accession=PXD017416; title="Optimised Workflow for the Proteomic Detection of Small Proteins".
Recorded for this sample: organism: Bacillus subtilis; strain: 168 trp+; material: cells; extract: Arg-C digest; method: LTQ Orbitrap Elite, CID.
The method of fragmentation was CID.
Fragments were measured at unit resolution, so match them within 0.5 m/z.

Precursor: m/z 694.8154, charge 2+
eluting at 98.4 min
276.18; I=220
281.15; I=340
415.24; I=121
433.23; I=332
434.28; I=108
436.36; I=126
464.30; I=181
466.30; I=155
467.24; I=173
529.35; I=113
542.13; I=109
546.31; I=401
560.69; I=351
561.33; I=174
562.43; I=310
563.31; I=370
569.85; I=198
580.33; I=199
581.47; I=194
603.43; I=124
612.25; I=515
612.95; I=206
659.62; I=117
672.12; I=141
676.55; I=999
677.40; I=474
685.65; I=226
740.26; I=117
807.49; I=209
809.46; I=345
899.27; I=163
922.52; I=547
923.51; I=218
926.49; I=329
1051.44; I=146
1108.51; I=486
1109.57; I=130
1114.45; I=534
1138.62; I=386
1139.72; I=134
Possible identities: {"YSSDEKVLGEDF": "almost certain"}
Calculated mass: 1387.6143 Da
Bond coverage: 7 of 11
Termini: one end was not made by the enzyme
Order not fixed by the main ion series: Y1-S2, D4-E5, K6-V7, G9-E10
Assigned peaks:
281.15	y2 +DF
467.24	y4 +GE
580.33	y5 +L
807.49	y7 +KV
1051.44	y9 +DE
1138.62	y10 +S
569.85	y10^2+
809.46	b7
922.52	b8 +L
1108.51	b10 +GE
612.25	b11^2+ +D
923.51	b8 isotope
1109.57	b10 isotope
1139.72	y10 isotope